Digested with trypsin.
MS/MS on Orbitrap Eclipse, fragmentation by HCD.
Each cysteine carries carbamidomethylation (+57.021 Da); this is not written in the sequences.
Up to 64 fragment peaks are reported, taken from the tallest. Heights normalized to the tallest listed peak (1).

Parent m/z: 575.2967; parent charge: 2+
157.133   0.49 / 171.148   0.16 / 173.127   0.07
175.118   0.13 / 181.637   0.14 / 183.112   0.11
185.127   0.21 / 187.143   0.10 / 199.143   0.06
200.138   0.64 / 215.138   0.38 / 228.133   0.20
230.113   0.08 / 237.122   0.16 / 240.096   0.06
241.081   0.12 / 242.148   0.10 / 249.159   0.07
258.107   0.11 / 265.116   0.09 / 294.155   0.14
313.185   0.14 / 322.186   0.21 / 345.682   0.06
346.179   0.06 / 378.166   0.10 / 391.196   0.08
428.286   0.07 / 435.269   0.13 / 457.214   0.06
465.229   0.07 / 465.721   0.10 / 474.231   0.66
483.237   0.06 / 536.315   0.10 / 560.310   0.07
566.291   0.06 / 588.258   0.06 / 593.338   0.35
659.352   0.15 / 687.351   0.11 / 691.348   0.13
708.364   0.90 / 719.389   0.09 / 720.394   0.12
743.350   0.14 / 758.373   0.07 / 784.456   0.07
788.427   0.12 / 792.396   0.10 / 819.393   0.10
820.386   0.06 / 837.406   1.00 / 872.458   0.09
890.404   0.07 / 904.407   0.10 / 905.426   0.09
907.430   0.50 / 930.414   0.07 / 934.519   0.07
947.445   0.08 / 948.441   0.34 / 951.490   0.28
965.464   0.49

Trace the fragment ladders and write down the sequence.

At charge 2+, a precursor m/z of 575.2967 gives a neutral mass of 1148.579 Da.

Beginning at water plus a proton (19.018), read the y ions from the C-terminus:
y1 175.118: +156.100 = R
y2 322.186: +147.068 = F
y3 435.269: +113.083 = L/I
y4 536.315: +101.046 = T
y5 593.338: +57.023 = G
y6 708.364: +115.026 = a mass that would fit D
y7 837.406: +129.042 = E
y8 965.464: +128.058 = Q
Whole peptide (MH+) minus the last y ion: 184.12 = a gap (could be A + L/I, in either order)

b ladder, read from the N-terminal end, beginning with a proton (1.007):
b2 185.127: +184.120 = a gap (could be A + L/I, in either order)
b3 313.185: +128.058 = Q

From these steps alone: {184.120}QE{115.026}GTLFR. Each L may be isoleucine.

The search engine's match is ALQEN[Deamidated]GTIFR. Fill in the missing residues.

The gap of 184.120 is AL, calculated 184.121.
The gap of 115.026 is N[Deamidated], calculated 115.027.
The whole peptide comes to 1148.583 Da, against 1148.579 measured.

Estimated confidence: 0.99
Interpreted peaks: 175.118 is y1 | 322.186 is y2 | 435.269 is y3 | 536.315 is y4 | 593.338 is y5 | 708.364 is y6 | 837.406 is y7 | 965.464 is y8 | 483.237 is y8²⁺ | 185.127 is b2 | 313.185 is b3 | 345.682 is y6-H2O²⁺ | 819.393 is y7-H2O | 820.386 is y7-NH3 | 947.445 is y8-H2O | 948.441 is y8-NH3 | 474.231 is y8-H2O²⁺ | 157.133 is a2 | 566.291 is parent-H2O²⁺ | 187.143 is int. TI-CO | 215.138 is int. TI | 230.113 is int. QE-CO | 240.096 is int. QE-H2O | 242.148 is int. LQ | 258.107 is int. QE